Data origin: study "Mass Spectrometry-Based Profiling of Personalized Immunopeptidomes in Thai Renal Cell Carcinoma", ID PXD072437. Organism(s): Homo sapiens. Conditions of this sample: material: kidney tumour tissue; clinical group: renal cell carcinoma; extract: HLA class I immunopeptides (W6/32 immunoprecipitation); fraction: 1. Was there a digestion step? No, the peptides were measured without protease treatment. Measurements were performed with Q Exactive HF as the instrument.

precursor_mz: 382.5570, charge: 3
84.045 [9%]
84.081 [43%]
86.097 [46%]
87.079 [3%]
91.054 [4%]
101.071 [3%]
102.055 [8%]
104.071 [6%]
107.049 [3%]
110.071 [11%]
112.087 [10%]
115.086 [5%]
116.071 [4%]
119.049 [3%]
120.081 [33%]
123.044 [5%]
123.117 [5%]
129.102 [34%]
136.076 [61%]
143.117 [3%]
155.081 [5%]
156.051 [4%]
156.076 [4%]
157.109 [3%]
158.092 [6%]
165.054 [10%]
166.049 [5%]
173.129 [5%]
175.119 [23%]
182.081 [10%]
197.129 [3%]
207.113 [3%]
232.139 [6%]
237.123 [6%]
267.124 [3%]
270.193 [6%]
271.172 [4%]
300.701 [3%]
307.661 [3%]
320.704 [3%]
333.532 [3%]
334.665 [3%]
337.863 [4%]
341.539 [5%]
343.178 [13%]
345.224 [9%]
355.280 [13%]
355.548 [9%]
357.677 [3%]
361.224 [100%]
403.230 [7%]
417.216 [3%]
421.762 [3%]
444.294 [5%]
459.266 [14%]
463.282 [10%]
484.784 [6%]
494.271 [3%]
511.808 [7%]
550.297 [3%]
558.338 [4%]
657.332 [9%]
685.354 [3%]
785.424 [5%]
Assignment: RM[Oxidation]LERVIGR, 0.99
Elemental formula: C47H88N18O13S; Share of listed intensity explained: 37%; Cleavages seen: 6 of 8; Source protein: Phospholipid-transporting ATPase IF (ATP11B, Q9Y2G3); Protein positions: 1135-1143; Measured neutral mass: 1144.649 Da; Residues whose order the peaks leave open: R1-M2, L3-E4
Fragment matches:
y1 175.119
y2 232.139
y3 345.224
y4 444.294
y5++ 300.701
y7++ 421.762
y1-H2O 157.109
y1-NH3 158.092
b5-NH3 685.354
b5-NH3++ 343.178
precursor-CH4SO+++ 361.224
immonium E-H2O 84.045
immonium L/I 86.097
immonium E 102.055
immonium R-NH3 112.087